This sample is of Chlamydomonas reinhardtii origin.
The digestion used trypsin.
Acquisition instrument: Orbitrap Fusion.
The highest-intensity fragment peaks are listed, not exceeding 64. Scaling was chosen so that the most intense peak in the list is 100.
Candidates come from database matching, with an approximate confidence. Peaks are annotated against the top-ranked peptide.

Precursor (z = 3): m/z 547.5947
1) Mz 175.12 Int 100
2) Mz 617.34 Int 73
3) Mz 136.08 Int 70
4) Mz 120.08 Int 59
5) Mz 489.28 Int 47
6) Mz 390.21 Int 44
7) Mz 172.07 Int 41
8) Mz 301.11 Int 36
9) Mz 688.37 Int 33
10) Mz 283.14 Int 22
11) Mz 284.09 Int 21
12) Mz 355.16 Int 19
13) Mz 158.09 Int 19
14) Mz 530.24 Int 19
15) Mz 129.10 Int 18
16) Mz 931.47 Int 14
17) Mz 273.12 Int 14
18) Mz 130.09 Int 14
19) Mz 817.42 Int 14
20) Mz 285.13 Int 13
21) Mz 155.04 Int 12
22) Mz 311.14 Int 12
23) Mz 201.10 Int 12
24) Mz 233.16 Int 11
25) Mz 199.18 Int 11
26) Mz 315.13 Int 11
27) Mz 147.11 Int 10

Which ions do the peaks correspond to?
* 175.12 = y1 +R
* 390.21 = y3 +TN
* 489.28 = y4 +V
* 617.34 = y5 +Q
* 688.37 = y6 +A
* 817.42 = y7 +E
* 931.47 = y8 +N
* 172.07 = b2 +GN
* 301.11 = b3 +E
* 158.09 = y1-17
* 155.04 = b2-17
* 284.09 = b3-17
* 273.12 = a3
* 283.14 = internal FY-28
* 311.14 = internal FY
* 315.13 = internal NEA
* 120.08 = immonium F
* 136.08 = immonium Y

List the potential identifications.
GNEVFYNEAQVTNR
Reliability: 99%

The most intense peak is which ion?
m/z 175.12 represents y1, namely the last residue (R), charge 1+.

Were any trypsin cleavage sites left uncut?
No missed sites.

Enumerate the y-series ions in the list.
y1, y3, y4, y5, y6, y7 and y8.